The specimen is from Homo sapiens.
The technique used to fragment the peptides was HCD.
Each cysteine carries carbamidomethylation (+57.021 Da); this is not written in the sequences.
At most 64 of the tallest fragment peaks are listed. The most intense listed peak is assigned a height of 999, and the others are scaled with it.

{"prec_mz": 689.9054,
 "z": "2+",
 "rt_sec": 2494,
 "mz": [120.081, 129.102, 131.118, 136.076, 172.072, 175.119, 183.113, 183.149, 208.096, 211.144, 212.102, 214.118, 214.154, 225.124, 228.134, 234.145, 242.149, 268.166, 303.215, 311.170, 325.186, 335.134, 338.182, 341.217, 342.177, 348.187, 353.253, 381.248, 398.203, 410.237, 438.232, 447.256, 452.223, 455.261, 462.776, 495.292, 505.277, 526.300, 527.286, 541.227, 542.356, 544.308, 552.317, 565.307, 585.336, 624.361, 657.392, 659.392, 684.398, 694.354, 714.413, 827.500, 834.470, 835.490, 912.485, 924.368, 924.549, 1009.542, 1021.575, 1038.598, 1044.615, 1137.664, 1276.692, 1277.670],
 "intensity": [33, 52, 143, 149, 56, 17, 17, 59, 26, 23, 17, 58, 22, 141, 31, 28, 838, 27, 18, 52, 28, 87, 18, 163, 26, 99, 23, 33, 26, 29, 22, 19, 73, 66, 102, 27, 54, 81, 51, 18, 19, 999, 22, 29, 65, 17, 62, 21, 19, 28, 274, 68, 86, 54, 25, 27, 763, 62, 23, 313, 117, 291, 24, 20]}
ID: IQVNPLGIPVNSK
Posterior probability: 0.99
PTMs: none
Formula: C62H107N17O18
Theoretical neutral mass: 1377.7980 Da
Mass error: -1.3 ppm
Neutral mass: 1377.796 Da
Order taken from the database: I1-Q2, S12-K13
Fragment assignments:
| m/z | ion |
|---|---|
| 129.10 | y1-H2O+ |
| 183.15 | int(PL-CO) |
| 211.14 | int(PL) |
| 212.10 | int(NP) |
| 214.12 | int(VN) |
| 214.15 | a2+ |
| 225.12 | b2-NH3+ |
| 228.13 | int(QV) |
| 234.15 | y2+ |
| 242.15 | b2+ |
| 268.17 | int(PLG) |
| 311.17 | int(VNP) |
| 325.19 | int(NPL) |
| 341.22 | b3+ |
| 342.18 | int(QVN) |
| 348.19 | y3+ |
| 381.25 | int(PLGI) |
| 398.20 | int(PVNS) |
| 438.23 | b4-NH3+ |
| 447.26 | y4+ |
| 455.26 | b4+ |
| 462.78 | y9++ |
| 526.30 | y5-H2O+ |
| 527.29 | y5-NH3+ |
| 544.31 | y5+ |
| 552.32 | b5+ |
| 624.36 | y12-H2O++ |
| 657.39 | y6+ |
| 714.41 | y7+ |
| 827.50 | y8+ |
| 924.55 | y9+ |
| 1021.58 | y10-NH3+ |
| 1038.60 | y10+ |
| 1137.66 | y11+ |